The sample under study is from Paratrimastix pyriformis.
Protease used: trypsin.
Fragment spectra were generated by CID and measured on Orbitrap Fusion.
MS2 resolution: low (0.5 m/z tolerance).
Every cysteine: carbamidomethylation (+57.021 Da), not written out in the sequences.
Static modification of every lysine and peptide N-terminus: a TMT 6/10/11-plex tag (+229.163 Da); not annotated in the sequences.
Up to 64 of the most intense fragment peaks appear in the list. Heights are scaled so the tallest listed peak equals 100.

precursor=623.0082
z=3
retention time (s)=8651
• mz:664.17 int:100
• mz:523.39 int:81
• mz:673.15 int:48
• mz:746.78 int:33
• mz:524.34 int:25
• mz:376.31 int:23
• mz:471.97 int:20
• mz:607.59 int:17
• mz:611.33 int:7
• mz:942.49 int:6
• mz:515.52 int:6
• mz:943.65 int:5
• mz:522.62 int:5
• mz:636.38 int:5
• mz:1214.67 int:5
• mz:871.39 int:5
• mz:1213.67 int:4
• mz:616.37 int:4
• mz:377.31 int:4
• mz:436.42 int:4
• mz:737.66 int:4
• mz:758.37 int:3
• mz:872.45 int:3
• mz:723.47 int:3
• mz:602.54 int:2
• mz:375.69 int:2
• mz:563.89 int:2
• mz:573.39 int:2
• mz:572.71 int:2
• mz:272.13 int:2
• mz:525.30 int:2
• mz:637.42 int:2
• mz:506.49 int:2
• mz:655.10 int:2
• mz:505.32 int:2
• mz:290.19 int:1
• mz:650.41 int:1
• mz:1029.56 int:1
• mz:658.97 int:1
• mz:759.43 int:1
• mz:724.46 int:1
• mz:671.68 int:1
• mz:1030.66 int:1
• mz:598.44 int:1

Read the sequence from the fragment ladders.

Taking the precursor at m/z 623.0082 with its charge of 3+, we get a neutral mass of 1866.003 Da.

y ladder, read from the C-terminal end, beginning with water plus a proton (19.018):
y1 376.31: +357.29 = K(+229.16)
y2 523.39: +147.08 = F
y3 636.38: +112.99 = L/I
y4 723.47: +87.09 = S
Difference between MH+ and the last y ion: 1143.54 = unidentified residues

b-ion series, N-terminus onward, starting at 1.007 (a proton):
b? 611.33: +610.32 = unidentified residues
b? 758.37: +147.04 = F
b? 871.39: +113.02 = L/I
b? 942.49: +71.10 = A
b? 1029.56: +87.07 = S

Between the cleavages of b 1029.56 and y 723.47, by the precursor mass: 114.99 = D

Combined: [610.32]FLASDSLFK. These steps give only the mass of each gap. Any L could be I.

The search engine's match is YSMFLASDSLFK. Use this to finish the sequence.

- [+229.1629]-YSM: calculated 610.299, observed 610.32
Its calculated mass is 1866.000 Da, and the precursor gives 1866.003.

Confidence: firm
Matched peaks:
b10-H2O++	664.17
y2	523.39
b10++	673.15
b11++	746.78
y2 M+1	524.34
y1	376.31
b6++	471.97
b9-H2O++	607.59
b3	611.33
b6	942.49
b7++	515.52
y3	636.38
b5	871.39
b9-H2O	1213.67
b9++	616.37
y1 M+1	377.31
b4	758.37
b5 M+1	872.45
y4	723.47
b8-H2O++	563.89
y3 M+1	637.42
b7	1029.56
b4 M+1	759.43
y4 M+1	724.46
b7 M+1	1030.66